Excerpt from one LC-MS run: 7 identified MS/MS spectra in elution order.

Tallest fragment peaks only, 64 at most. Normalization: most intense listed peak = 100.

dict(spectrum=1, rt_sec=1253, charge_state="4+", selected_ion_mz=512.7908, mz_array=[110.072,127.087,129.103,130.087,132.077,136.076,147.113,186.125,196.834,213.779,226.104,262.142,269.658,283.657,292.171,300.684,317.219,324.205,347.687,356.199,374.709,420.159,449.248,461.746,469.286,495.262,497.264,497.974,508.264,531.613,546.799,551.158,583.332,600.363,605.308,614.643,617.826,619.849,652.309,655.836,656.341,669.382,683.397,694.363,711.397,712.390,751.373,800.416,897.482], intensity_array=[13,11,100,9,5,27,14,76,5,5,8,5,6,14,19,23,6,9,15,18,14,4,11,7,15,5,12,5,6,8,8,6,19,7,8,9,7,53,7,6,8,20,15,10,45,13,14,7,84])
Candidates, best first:
1. IRAQNQVGVGKPSASTHAVK | strong
Cleavages seen: 7 of 19
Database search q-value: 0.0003
Taxon: Pogona vitticeps
Observed mass: 2047.134 Da
Peak annotations:
- 147.113: y1
- 317.219: y3
- 897.482: y9
- 449.248: y9²⁺
- 619.849: y13²⁺
- 669.382: y14²⁺
- 469.286: b4
- 583.332: b5
- 292.171: b5²⁺
- 711.397: b6
- 356.199: b6²⁺
- 129.103: y1-H2O
- 130.087: y1-NH3
- 127.087: b2-NH3²⁺
- 324.205: b3-NH3
- 283.657: b5-NH3²⁺
- 694.363: b6-NH3
- 347.687: b6-NH3²⁺
- 683.397: a6
- 186.125: internal-GK
- 110.072: H immonium

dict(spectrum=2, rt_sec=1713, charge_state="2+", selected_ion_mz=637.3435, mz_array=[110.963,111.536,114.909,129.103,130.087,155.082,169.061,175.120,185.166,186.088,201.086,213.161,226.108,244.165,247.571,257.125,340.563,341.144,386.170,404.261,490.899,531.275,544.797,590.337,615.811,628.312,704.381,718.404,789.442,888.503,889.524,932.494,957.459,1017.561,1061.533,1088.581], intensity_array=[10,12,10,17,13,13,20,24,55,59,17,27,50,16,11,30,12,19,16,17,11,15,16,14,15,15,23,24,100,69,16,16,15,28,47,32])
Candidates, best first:
1. ANAEVAQWRTK | strong
Cleavages seen: 7 of 10
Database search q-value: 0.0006
Observed mass: 1272.672 Da
Peak annotations:
- 404.261: y3
- 590.337: y4
- 718.404: y5
- 789.442: y6
- 888.503: y7
- 1017.561: y8
- 1088.581: y9
- 544.797: y9²⁺
- 186.088: b2
- 257.125: b3
- 386.170: b4
- 129.103: y1-H2O
- 130.087: y1-NH3
- 169.061: b2-NH3
- 201.086: internal-AE

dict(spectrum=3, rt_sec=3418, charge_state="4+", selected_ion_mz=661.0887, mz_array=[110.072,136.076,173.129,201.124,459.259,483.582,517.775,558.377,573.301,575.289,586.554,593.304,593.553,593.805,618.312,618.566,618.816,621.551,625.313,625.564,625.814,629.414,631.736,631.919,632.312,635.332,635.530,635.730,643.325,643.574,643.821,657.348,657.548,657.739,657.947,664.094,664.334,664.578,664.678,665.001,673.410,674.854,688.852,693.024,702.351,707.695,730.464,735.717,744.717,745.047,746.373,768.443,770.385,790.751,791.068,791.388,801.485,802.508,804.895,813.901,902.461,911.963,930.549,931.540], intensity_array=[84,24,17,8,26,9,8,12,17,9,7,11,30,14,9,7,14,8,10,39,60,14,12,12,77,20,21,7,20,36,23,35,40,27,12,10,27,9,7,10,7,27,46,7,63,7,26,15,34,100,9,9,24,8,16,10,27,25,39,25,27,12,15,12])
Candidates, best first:
1. LEIRNAAHEDGGIYSLTVENPAGSK | strong
Cleavages seen: 11 of 24
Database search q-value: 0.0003
Taxon: Pogona vitticeps
Observed mass: 2640.326 Da
Peak annotations:
- 459.259: y5
- 573.301: y6
- 702.351: y7
- 902.461: y9
- 768.443: b7
- 517.775: b9²⁺
- 575.289: b10²⁺
- 632.312: b12²⁺
- 688.852: b13²⁺
- 770.385: b14²⁺
- 813.901: b15²⁺
- 804.895: b15-H2O²⁺
- 911.963: b17-H2O²⁺
- 110.072: H immonium
- 136.076: Y immonium

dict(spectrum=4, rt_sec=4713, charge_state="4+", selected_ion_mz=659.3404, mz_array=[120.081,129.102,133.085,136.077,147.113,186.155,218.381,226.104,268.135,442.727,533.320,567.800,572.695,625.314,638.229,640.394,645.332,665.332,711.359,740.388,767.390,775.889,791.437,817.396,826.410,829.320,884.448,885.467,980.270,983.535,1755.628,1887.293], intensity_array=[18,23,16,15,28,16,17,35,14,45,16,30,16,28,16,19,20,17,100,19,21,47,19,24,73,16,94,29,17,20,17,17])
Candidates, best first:
1. LQRELEDVTETADAMNREVSSLK | strong
Cleavages seen: 7 of 22
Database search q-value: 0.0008
Taxon: Pogona vitticeps
Observed mass: 2633.332 Da
Peak annotations:
- 147.113: y1
- 567.800: y10²⁺
- 625.314: y11²⁺
- 711.359: y13²⁺
- 775.889: y14²⁺
- 826.410: y15²⁺
- 884.448: b7
- 442.727: b7²⁺
- 129.102: y1-H2O
- 817.396: y15-H2O²⁺

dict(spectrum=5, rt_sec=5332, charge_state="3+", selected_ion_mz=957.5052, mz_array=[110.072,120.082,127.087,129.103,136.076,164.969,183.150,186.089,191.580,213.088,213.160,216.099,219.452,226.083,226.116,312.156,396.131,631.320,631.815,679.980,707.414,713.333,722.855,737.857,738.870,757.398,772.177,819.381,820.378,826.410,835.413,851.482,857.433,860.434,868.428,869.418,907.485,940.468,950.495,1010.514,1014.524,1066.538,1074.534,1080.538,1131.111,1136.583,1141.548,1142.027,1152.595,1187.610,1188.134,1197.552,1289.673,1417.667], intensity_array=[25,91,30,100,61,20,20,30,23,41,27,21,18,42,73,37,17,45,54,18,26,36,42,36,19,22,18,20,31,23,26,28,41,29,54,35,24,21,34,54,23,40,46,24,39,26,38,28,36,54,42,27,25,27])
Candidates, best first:
1. GQPDVLLQGNGIFLEHTAEGSPLPGAPR | strong
Cleavages seen: 7 of 27
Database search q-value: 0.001
Taxon: Pogona vitticeps
Observed mass: 2869.494 Da
Peak annotations:
- 707.414: y7
- 851.482: y9
- 1152.595: y12
- 1289.673: y13
- 1074.534: y21²⁺
- 186.089: b2
- 1010.514: b19²⁺
- 1187.610: b23²⁺
- 757.398: y15-H2O²⁺
- 312.156: internal-PDV
- 110.072: H immonium
- 120.082: F immonium

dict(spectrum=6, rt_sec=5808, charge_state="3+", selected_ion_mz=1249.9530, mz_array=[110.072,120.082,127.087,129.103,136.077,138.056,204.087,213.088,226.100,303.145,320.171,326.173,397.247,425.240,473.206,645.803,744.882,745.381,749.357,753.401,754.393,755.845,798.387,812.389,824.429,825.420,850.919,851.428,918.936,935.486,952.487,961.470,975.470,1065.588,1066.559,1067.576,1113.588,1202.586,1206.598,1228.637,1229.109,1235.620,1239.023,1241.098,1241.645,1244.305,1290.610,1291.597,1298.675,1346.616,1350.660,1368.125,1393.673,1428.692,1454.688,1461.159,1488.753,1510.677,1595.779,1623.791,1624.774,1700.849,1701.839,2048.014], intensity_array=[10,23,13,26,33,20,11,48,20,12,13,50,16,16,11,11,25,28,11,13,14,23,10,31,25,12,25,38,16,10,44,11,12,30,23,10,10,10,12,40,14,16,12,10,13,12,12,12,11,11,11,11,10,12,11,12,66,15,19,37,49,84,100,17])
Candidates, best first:
1. YRPGYGTGYFQYGLPDLVPDPYYIQASTYVQR | strong
Cleavages seen: 11 of 31
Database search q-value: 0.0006
Observed mass: 3746.837 Da
Peak annotations:
- 753.401: y6
- 824.429: y7
- 952.487: y8
- 1065.588: y9
- 1228.637: y10
- 1488.753: y12
- 744.882: y12²⁺
- 1700.849: y14
- 850.919: y14²⁺
- 320.171: b2
- 1290.610: b11
- 645.803: b11²⁺
- 1510.677: b13
- 755.845: b13²⁺
- 1623.791: b14
- 812.389: b14²⁺
- 2048.014: b18
- 303.145: b2-NH3
- 1595.779: a14
- 213.088: internal-PD
- 326.173: internal-LPD
- 425.240: internal-PDLV
- 473.206: internal-PDPY
- 749.357: internal-PDPYYI
- 120.082: F immonium
- 136.077: Y immonium
- 745.381: y12²⁺ 13C
- 851.428: y14²⁺ 13C
- 1701.839: y14 13C

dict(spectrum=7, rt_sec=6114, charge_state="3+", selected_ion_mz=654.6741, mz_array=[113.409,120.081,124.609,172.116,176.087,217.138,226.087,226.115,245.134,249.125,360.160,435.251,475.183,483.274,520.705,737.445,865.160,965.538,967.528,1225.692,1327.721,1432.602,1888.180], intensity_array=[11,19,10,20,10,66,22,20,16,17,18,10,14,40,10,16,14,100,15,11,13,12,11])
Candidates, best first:
1. MLDFETFIPMLQHIAR | strong
Cleavages seen: 5 of 15
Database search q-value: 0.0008
Taxon: Pogona vitticeps
Observed mass: 1961.000 Da
Peak annotations:
- 737.445: y6
- 965.538: y8
- 483.274: y8²⁺
- 1225.692: y10
- 245.134: b2
- 360.160: b3
- 217.138: a2
- 249.125: internal-TF
- 120.081: F immonium

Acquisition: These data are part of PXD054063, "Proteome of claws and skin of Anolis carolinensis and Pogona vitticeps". Organisms in this study: Anolis carolinensis and Pogona vitticeps. Tissue lysed in urea/thiourea/CHAPSO/DTT at 70 °C, homogenized, reduced, alkylated, SP3 bead cleanup, trypsin/LysC digestion, SPE; nano-LC Ultimate 3000 with Orbitrap Exploris 480 and FAIMS. Sample conditions: material: back skin. Digestion was done with trypsin. Setup: Orbitrap Exploris 480, HCD.